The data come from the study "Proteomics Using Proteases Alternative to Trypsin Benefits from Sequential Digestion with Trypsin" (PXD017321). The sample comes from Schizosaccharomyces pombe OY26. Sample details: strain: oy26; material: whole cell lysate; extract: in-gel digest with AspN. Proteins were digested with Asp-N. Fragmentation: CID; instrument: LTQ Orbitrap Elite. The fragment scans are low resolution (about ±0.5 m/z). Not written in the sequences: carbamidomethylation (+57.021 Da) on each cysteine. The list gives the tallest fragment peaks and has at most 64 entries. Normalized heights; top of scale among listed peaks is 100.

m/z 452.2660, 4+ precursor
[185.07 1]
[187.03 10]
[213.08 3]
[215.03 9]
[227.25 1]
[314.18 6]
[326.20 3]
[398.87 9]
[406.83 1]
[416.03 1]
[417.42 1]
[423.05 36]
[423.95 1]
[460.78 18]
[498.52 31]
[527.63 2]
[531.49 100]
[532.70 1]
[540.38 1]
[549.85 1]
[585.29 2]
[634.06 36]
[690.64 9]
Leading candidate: DVVIIPAGVPRKPGMTR
Est. probability: 0.99
Modified residues: none
Theoretical neutral mass: 1805.0346 Da
From protein: Malate dehydrogenase, mitochondrial (MDH1, Q9Y7R8)
Location: 99-115
Marked peaks:
a2	187.03
b2	215.03
b3	314.18
y12+++	423.05
y13+++	460.78
y14+++	498.52
y15+++	531.49
y12++	634.06
y13++	690.64